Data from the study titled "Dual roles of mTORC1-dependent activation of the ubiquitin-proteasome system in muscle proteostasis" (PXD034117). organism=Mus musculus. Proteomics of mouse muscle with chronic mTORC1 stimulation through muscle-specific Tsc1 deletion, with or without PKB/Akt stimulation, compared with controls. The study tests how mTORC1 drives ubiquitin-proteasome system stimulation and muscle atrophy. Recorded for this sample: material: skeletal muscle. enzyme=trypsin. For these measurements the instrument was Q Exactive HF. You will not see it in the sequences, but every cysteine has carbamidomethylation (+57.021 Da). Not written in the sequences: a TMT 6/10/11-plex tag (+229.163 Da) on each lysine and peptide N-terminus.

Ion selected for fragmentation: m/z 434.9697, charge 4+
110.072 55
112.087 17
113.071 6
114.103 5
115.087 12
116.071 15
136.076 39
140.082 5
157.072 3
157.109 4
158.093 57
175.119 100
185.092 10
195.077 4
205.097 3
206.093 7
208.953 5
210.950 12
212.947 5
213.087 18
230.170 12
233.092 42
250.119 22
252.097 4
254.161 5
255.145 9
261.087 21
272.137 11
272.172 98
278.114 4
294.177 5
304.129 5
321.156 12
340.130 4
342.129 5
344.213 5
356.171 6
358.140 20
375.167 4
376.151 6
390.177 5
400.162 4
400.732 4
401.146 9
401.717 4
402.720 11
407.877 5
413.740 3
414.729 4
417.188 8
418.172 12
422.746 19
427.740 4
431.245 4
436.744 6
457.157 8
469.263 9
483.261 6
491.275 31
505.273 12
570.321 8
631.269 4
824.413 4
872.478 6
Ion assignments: 175.119 -> y(1); 272.172 -> y(2); 631.269 -> y(5); 344.213 -> b(1); 431.245 -> b(2); 294.177 -> b(3)^2+; 872.478 -> b(6); 436.744 -> b(6)^2+; 505.273 -> b(7)^2+; 407.877 -> b(9)^3+; 157.109 -> y(1)-H2O; 158.093 -> y(1)-NH3; 254.161 -> y(2)-H2O; 255.145 -> y(2)-NH3; 570.321 -> b(3)-NH3; 427.740 -> b(6)-H2O^2+; 185.092 -> internal-PS; 213.087 -> internal-PD; 342.129 -> internal-PDE; 457.157 -> internal-PDED; 110.072 -> immonium H; 112.087 -> immonium R-NH3; 230.170 -> whole tag
Best candidate: NSRPSTHPDEDPR [secure]
Mass error: +3.2 ppm; Intensity explained: 52%; Backbone bonds with an ion: 9 of 12; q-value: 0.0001; Protein match: BRISC complex subunit Abraxas 2 (Abraxas2, Q3TCJ1); Location: 396-408; Taxon: Mus musculus; Order not shown by the fragments: P4-T6, E10-D11